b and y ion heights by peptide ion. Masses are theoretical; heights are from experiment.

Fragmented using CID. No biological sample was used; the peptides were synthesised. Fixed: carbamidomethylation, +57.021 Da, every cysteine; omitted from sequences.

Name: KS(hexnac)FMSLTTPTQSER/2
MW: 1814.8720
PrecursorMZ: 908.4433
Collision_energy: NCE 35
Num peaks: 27
391.194 30 y3
516.770 30 y9++
560.286 60 y10++
566.282 20 b3
620.300 50 y5
625.806 20 y11++
649.321 100 b10++
697.323 10 b4
699.340 80 y12++
713.350 10 b11++
717.353 999 y6
756.866 30 b12++
784.355 40 b5
818.400 440 y7
821.387 40 b13++
844.396 20 y13++
897.439 210 b6
919.448 689 y8
998.486 30 b7
1032.532 210 y9
1099.534 70 b8
1119.564 240 y10
1250.604 110 y11
1297.634 10 b10
1397.673 100 y12
1641.768 20 b13
1687.784 100 y13

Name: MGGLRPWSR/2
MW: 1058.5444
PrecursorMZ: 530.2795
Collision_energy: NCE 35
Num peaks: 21
175.119 229 y1
189.069 52 b2
246.091 166 b3
258.142 52 b5++
262.151 42 y2
273.145 10 y4++
351.196 31 y5++
359.175 42 b4
399.708 42 b7++
407.738 62 y6++
436.248 83 y7++
443.224 21 b8++
448.230 42 y3
464.759 52 y8++
515.276 510 b5
545.283 999 y4
612.329 21 b6
701.384 10 y5
798.408 146 b7
814.468 21 y6
885.440 208 b8

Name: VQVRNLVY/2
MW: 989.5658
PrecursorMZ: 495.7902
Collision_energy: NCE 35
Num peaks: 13
182.081 370 y1
228.134 90 b2
281.150 120 y2
327.203 60 b3
355.719 320 b6++
382.227 40 y6++
405.253 999 b7++
446.256 30 y7++
483.304 40 b4
664.378 50 y5
710.431 360 b6
763.446 160 y6
809.499 929 b7

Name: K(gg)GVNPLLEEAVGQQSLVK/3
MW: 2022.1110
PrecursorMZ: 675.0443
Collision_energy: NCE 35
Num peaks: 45
246.181 80 y2
300.167 20 b2
305.669 10 b5++
351.711 20 y6++
359.265 80 y3
362.211 20 b6++
399.235 30 b3
418.753 40 b7++
429.756 100 y8++
446.297 260 y4
465.274 40 y9++
483.274 60 b8++
513.278 90 b4
529.796 40 y10++
547.796 90 b9++
574.356 370 y5
583.314 460 b10++
594.317 70 y11++
610.331 80 b5
632.848 999 b11++
650.859 60 y12++
661.359 599 b12++
702.414 180 y6
707.401 20 y13++
723.415 80 b6
725.388 200 b13++
755.927 380 y14++
759.436 779 y7
789.418 250 b14++
812.949 30 y15++
832.934 280 b15++
836.499 110 b7
858.504 250 y8
862.483 20 y16++
889.476 430 b16++
890.994 40 y17++
929.541 150 y9
939.010 529 b17++
965.541 50 b8
1058.584 20 y10
1094.584 10 b9
1165.621 40 b10
1187.627 20 y11
1264.690 20 b11
1300.711 20 y12

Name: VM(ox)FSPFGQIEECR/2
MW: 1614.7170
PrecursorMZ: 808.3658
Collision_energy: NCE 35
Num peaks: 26
247.111 50 b2
335.150 70 y2
394.180 80 b3
417.692 10 y6++
446.203 10 y7++
464.192 140 y3
481.212 160 b4
568.264 100 y9++
593.235 210 y4
611.780 30 y10++
685.314 100 y11++
706.319 170 y5
725.333 100 b6
758.832 50 y12++
782.354 40 b7
834.377 40 y6
891.399 230 y7
910.413 80 b8
1023.497 130 b9
1038.467 40 y8
1135.520 999 y9
1152.539 90 b10
1222.552 230 y10
1281.582 50 b11
1369.620 340 y11
1441.613 40 b12

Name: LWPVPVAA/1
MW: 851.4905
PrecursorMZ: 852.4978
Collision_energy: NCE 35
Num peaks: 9
300.171 50 b2
357.213 430 y4
397.223 60 b3
496.292 150 b4
553.334 999 y6
593.345 30 b5
692.413 120 b6
739.414 10 y7
763.450 300 b7

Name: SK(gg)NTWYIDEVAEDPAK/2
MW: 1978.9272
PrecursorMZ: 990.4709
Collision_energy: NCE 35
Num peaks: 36
315.203 200 y3
330.177 70 b2
430.230 110 y4
444.220 80 b3
487.227 20 y9++
543.769 10 y10++
545.268 60 b4
559.272 80 y5
561.764 10 b8++
630.309 270 y6
675.820 10 b10++
711.338 20 b11++
718.341 20 y12++
729.378 150 y7
731.347 290 b5
775.860 10 b12++
825.886 20 y14++
833.373 20 b13++
858.420 230 y8
881.900 10 b14++
894.410 210 b6
917.418 40 b15++
973.447 619 y9
1007.495 140 b7
1086.531 509 y10
1122.521 130 b8
1249.595 999 y11
1251.564 90 b9
1350.632 230 b10
1421.670 70 b11
1435.674 380 y12
1536.722 240 y13
1550.712 150 b12
1650.765 340 y14
1665.739 230 b13
1833.829 20 b15

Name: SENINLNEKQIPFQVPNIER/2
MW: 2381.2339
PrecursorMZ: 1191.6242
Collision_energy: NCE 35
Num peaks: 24
628.341 230 y5
671.336 30 b6
727.410 70 y6
855.468 30 y7
856.460 20 y14++
913.002 20 y15++
914.421 50 b8
970.023 50 y16++
1002.537 20 y8
1026.565 20 y17++
1042.516 30 b9
1083.587 110 y18++
1099.589 999 y9
1170.575 110 b10
1212.674 180 y10
1283.659 300 b11
1340.732 120 y11
1468.827 100 y12
1597.870 40 y13
1655.839 30 b14
1711.913 80 y14
1754.907 100 b15
1824.997 20 y15
1939.040 20 y16